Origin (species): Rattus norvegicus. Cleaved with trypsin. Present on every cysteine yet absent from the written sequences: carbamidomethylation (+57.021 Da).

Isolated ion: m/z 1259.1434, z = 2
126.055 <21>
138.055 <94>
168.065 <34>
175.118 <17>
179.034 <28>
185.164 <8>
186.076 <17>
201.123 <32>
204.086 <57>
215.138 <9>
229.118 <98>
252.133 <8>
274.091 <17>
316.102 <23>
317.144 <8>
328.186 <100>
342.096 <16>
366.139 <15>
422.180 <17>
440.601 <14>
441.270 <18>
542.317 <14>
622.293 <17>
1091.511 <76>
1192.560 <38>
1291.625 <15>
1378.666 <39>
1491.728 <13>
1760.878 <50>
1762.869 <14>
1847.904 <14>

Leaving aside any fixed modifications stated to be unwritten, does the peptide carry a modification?
No modifications to list.

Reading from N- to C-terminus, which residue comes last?
Arginine, symbol R.

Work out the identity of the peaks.
175.118  y1 +R
422.180  y3 +SC
622.293  y5 +SL
1091.511  y10
1192.560  y11 +T
1291.625  y12 +V
1378.666  y13 +S
1760.878  y17
1847.904  y18 +S
229.118  b2 +DI
328.186  b3 +V
441.270  b4 +L
542.317  b5 +T
201.123  a2
215.138  LT internal
317.144  TQS internal

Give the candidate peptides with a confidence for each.
DIVLTQSPATLSVTPGESVSLSCR
Probability: 99%

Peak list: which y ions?
y1, y3, y5, y10, y11, y12, y13, y17 and y18.